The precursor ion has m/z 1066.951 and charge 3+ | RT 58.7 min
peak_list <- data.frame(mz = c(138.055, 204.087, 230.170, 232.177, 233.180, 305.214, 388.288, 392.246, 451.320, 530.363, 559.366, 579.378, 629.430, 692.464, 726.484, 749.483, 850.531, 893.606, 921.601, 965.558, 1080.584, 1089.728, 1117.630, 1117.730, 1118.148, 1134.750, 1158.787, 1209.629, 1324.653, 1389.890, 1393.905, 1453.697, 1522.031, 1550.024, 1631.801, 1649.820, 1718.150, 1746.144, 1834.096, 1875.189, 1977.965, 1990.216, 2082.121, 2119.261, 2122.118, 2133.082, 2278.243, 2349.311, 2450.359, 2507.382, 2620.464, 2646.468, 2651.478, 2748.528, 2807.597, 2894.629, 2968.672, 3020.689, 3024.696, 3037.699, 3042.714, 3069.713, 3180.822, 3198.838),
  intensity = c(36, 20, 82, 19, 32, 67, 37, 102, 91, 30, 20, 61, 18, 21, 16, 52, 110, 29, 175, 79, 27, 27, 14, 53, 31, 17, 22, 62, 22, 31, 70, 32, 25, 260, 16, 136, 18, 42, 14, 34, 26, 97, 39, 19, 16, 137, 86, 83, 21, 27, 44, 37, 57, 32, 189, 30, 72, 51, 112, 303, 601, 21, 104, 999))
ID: [TMTpro]-SPK[TMTpro]PVK[TMTpro]PVEDEDDTGLQK[TMTpro]
Probability: 0.99
Runners-up: none close
PTMs: a TMTpro tag on the N-terminus, a TMTpro tag on K3, a TMTpro tag on K6 and a TMTpro tag on K18
Calculated monoisotopic mass: 3197.8290 Da
Cleavages seen: 14 of 17
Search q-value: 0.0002
Neutral mass: 3197.831 Da
Fragment ions:
parent 3198.84
b6 1550.02
y17 2807.60
b3 921.60
y12 1649.82
y5 850.53
b1 392.25
b10 1990.22
y1 451.32
y15 2278.24
b13 2349.31
y6 965.56
whole tag 305.21
y8 1209.63
y2 579.38
b5 1117.73
y4 749.48
b16 2620.46
b8 1746.14
y13 2082.12
b9 1875.19
b17 2748.53
y10 1453.70
a3 893.61
a5 1089.73
b15 2507.38
y7 1080.58
a6 1522.03
int. PK[TMTpro]PVK[TMTpro] 1158.79
y9 1324.65
y3 692.46
b14 2450.36
b5++ 559.37
b11 2119.26
a8 1718.15
int. K[TMTpro]PV 629.43
int. PK[TMTpro]PV 726.48
y12-H2O 1631.80

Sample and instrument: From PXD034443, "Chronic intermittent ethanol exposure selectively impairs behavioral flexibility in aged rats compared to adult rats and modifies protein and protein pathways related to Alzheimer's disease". The sample was taken from Rattus norvegicus. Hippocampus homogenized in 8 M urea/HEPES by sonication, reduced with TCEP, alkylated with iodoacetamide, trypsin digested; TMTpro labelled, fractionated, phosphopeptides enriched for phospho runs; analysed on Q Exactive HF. Recorded for this sample: material: hippocampus; time: young adult (8 weeks old at start); tmt mix: ethanol gavage and water gavage rats; fraction: 5. The proteins had been digested by trypsin. Instrument | Q Exactive HF.